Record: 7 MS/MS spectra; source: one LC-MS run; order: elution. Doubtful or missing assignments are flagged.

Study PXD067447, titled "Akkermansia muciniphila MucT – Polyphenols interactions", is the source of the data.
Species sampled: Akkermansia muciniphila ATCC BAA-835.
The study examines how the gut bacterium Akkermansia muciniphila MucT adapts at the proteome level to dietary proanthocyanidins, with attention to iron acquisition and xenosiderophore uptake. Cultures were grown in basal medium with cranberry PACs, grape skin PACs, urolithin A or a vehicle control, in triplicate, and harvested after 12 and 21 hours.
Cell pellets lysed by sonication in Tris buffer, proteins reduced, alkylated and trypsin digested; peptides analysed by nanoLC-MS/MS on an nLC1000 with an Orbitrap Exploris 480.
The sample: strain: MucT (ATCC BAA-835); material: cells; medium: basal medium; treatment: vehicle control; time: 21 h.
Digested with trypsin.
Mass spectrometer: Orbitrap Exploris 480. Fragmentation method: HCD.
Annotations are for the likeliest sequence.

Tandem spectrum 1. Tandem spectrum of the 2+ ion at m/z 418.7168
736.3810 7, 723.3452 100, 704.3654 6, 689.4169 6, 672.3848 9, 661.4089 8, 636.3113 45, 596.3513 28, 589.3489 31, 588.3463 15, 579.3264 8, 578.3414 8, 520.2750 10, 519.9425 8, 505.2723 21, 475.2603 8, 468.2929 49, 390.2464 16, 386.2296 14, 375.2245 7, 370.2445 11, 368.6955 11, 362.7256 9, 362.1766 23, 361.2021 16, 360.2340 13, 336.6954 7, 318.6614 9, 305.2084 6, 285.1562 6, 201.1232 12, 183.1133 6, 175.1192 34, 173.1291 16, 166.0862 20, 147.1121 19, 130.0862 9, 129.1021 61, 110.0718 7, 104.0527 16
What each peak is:
104.0527 → immonium M
173.1291 → a2
175.1192 → y1
183.1133 → b2-H2O
201.1232 → b2
318.6614 → y5 2+
362.1766 → y6 2+
390.2464 → y3
505.2723 → y4
636.3113 → y5
723.3452 → y6
Assignment: ISMDSKR (prob. 85%)
Mods: none | Calculated monoisotopic mass: 835.4222 Da | Neutral mass: 835.419 Da

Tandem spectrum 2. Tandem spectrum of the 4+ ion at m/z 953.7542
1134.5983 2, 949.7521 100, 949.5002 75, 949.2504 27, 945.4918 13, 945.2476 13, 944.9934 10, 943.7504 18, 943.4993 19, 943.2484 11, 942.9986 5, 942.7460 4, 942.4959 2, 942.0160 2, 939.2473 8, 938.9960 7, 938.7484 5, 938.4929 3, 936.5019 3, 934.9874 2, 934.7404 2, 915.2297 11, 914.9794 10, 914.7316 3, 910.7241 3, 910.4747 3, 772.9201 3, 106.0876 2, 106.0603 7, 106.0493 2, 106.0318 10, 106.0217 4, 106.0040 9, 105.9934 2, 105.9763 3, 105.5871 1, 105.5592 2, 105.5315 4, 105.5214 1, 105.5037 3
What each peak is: no ion series assigned
Assignment: no reliable match
Neutral mass: 3810.988 Da

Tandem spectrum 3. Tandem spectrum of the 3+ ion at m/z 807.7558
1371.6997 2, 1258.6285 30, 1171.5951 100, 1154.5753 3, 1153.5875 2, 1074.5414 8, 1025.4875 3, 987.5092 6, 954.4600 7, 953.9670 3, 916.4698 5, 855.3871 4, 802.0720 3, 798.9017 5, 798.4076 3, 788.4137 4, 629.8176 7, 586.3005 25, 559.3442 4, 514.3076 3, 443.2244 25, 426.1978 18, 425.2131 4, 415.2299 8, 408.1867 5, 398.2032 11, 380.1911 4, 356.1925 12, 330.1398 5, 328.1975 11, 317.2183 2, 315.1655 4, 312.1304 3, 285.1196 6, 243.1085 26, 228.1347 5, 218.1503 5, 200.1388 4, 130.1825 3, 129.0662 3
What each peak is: no ion series assigned
Assignment: unknown
Neutral mass: 2420.246 Da
Several fragments fit a peptide of similar m/z: GANLSPSAQNDLEVAK/2 at m/z 807.41, with b2 129.0662, y2 218.1503, b3 243.1085, y3 317.2183, b4 356.1925, b5 443.2244, y5 559.3442, y7 788.4137, y8 916.4698, y9 987.5092, y10 1074.5414, y11 1171.5951, y12 1258.6285

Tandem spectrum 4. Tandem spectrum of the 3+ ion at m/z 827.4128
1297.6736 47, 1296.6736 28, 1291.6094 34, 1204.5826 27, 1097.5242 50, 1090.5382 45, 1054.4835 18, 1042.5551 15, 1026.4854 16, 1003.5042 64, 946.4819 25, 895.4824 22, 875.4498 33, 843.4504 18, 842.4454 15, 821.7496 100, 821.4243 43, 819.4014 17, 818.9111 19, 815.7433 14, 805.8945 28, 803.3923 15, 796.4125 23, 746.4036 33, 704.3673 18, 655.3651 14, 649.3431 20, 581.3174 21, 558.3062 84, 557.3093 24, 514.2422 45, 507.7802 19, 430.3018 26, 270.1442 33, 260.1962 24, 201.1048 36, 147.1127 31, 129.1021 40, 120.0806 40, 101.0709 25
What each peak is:
120.0806 → immonium F
129.1021 → y1-H2O
147.1127 → y1
260.1962 → y2
430.3018 → y4
746.4036 → y7
803.3923 → b15 2+
875.4498 → y8
946.4819 → y9
1003.5042 → y10
1054.4835 → b20 2+
1090.5382 → y11
1204.5826 → y12
Assignment: CVERPGK[Acetyl]VFFANSGAESNDGLIK (prob. 90%)
Mods: acetylation on K7 | Calculated monoisotopic mass: 2479.2166 Da | Neutral mass: 2479.217 Da

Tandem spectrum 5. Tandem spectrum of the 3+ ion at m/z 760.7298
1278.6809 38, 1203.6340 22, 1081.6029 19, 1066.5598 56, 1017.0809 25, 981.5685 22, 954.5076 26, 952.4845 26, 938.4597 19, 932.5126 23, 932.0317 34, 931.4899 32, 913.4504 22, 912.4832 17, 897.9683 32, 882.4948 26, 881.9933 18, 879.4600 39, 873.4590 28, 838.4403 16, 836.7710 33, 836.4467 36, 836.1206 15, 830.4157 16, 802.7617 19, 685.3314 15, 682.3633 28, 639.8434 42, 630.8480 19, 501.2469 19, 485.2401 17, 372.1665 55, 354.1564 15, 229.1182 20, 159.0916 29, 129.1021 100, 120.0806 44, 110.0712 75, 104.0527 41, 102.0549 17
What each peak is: no ion series assigned
Assignment: no reliable match
Neutral mass: 2279.168 Da

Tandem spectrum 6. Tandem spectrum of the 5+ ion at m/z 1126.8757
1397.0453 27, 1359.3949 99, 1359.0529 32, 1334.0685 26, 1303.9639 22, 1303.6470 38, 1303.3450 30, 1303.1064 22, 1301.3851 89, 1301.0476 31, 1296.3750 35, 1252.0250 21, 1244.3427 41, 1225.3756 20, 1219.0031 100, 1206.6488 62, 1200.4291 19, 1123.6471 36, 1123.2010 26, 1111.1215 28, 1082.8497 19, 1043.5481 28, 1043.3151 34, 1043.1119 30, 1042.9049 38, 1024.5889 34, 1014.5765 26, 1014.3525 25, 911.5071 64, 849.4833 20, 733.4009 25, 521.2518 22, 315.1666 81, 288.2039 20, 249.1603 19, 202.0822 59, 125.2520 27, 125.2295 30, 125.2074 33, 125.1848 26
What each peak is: no ion series assigned
Assignment: no reliable match
Neutral mass: 5629.342 Da

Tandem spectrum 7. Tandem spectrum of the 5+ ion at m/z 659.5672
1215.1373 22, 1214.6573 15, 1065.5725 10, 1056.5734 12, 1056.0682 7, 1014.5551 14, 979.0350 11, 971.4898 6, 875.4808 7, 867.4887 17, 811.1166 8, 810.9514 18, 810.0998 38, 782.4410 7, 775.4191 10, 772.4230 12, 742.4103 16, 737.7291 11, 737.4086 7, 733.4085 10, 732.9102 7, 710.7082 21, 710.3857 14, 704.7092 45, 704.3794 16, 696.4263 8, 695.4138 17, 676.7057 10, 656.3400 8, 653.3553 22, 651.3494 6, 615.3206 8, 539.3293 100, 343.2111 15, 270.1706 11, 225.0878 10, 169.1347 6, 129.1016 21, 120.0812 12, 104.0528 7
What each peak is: no ion series assigned
Assignment: no peptide assigned
Neutral mass: 3292.800 Da